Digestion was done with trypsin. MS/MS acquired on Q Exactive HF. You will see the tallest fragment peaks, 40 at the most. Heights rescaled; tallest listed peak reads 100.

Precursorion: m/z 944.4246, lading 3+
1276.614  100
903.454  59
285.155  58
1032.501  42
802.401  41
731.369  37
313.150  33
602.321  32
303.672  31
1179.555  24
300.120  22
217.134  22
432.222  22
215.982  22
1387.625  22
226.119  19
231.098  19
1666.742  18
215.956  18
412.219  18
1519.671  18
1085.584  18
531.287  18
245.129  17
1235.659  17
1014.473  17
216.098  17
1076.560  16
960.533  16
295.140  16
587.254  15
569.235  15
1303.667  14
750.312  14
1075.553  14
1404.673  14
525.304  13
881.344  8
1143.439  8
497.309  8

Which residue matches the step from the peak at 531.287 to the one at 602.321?
That is a gap of 71.034, so it matches alanine (A) (residue mass 71.037).

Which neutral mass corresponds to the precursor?
Computed: 2830.252 Da. Method: (m/z − 1.00728) × 3.

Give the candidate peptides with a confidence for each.
NAVPSDWTYMFDQPFETAEAVQER (firm)

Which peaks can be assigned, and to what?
{"217.134": "int. PF-CO", "226.119": "int. QP", "231.098": "int. ET", "245.129": "int. PF", "285.155": "b3", "300.120": "int. PSD", "432.222": "y3", "531.287": "y4", "602.321": "y5", "731.369": "y6", "750.312": "int. PSDWTY", "802.401": "y7", "903.454": "y8", "1014.473": "y9-H2O", "1032.501": "y9", "1179.555": "y10", "1276.614": "y11", "1387.625": "y12-NH3", "1404.673": "y12", "1666.742": "y14"}

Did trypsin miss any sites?
None.